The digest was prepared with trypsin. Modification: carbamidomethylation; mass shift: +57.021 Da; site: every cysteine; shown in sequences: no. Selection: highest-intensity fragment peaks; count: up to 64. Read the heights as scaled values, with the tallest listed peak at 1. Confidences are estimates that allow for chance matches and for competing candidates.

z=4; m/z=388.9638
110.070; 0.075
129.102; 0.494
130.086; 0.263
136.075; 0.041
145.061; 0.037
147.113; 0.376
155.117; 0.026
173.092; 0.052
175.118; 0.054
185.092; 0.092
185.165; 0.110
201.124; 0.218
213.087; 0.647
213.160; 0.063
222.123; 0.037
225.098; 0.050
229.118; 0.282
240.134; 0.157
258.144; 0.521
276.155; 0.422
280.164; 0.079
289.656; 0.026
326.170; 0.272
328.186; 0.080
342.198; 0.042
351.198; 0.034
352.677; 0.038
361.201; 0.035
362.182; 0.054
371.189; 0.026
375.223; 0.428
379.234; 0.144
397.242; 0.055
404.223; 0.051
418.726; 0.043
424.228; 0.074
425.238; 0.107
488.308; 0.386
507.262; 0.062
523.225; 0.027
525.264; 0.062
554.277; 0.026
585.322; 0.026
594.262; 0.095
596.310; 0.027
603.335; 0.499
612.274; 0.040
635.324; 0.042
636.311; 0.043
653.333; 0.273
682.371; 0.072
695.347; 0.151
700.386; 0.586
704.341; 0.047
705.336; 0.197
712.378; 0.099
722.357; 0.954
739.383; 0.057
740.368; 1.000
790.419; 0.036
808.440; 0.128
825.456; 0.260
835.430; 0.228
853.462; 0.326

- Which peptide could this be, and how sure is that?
  KASHTAGSLPDLVEK (confident)

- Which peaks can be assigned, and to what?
  - 147.113: y1+
- 276.155: y2+
- 375.223: y3+
- 488.308: y4+
- 603.335: y5+
- 700.386: y6+
- 424.228: b4+
- 596.310: b6+
- 653.333: b7+
- 740.368: b8+
- 853.462: b9+
- 129.102: y1-H2O+
- 130.086: y1-NH3+
- 258.144: y2-H2O+
- 585.322: y5-H2O+
- 682.371: y6-H2O+
- 507.262: b5-H2O+
- 289.656: b6-H2O++
- 635.324: b7-H2O+
- 636.311: b7-NH3+
- 722.357: b8-H2O+
- 695.347: b14-NH3++
- 712.378: a8+
- 825.456: a9+
- 145.061: int(GS)
- 173.092: int(TA)
- 185.092: int(PD-CO)
- 185.165: int(LV-CO)
- 201.124: int(SL)
- 213.087: int(PD)
- 213.160: int(LV)
- 225.098: int(SH)
- 229.118: int(DL)
- 326.170: int(LPD)
- 328.186: int(DLV)
- 425.238: int(PDLV)
- 110.070: immonium H

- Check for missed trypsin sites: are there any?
  1, located after K1.

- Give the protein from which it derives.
  Pathogen-related protein (SMACR_04517, A0A8S8ZL41), residues 63 to 77.

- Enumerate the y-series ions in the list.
  y1, y2, y3, y4, y5 and y6.

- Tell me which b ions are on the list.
  b4, b6, b7, b8 and b9.